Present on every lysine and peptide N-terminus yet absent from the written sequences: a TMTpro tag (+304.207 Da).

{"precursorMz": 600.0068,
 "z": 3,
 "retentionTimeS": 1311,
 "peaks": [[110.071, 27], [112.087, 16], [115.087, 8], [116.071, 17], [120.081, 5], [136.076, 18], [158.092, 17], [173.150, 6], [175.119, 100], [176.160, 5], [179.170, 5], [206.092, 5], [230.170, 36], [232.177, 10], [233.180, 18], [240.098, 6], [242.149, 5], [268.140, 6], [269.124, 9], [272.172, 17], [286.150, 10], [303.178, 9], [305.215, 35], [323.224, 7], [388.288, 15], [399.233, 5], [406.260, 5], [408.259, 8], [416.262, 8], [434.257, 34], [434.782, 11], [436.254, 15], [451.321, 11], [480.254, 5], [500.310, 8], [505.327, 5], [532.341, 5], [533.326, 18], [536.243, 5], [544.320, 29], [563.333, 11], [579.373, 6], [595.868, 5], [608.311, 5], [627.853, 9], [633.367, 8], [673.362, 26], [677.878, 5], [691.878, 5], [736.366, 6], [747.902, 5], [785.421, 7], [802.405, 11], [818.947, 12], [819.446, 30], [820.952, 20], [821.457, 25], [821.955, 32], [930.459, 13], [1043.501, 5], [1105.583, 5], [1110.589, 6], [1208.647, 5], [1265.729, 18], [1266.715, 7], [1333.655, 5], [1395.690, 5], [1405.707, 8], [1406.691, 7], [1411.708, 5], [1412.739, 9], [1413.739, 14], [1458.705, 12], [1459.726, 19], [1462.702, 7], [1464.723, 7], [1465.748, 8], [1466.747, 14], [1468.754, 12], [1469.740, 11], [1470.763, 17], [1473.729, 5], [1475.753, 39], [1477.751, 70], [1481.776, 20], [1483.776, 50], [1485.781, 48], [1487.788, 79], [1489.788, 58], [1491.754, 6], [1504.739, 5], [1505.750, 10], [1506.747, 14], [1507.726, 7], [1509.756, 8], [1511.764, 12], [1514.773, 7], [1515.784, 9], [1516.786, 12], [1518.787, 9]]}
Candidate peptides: {"MKQEEQLQR": "very high, 99%"}
Modified residues: only the fixed ones
Theoretical neutral mass: 1797.0064 Da
Bond coverage: 8 of 8
Protein: Galactosylgalactosylxylosylprotein 3-beta-glucuronosyltransferase 3 (B3GAT3, O94766)
Protein's organism: Homo sapiens
Observed mass: 1796.999 Da
Residues whose order the peaks leave open: none
Ion assignments: immonium R-17 = 112.087 | y1-17 = 158.092 | y1 = 175.119 | y6^3 = 268.140 | y2-17 = 286.150 | y2 = 303.178 | tag ion = 305.215 | y3-17 = 399.233 | a1 = 408.259 | y3 = 416.262 | b2^2 = 434.782 | b1 = 436.254 | y4 = 544.320 | b4^2 = 563.333 | b5^2 = 627.853 | y5 = 673.362 | b6^2 = 691.878 | y6 = 802.405 | y7 = 930.459

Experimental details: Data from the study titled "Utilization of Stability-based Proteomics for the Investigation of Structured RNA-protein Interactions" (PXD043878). Organism: Homo sapiens. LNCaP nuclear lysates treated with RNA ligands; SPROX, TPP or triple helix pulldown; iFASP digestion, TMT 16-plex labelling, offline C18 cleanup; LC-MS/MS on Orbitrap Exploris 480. Recorded for this sample: strain: LNCaP; material: nuclear lysate. The proteins underwent trypsin digestion. Acquisition: HCD on Orbitrap Exploris 480.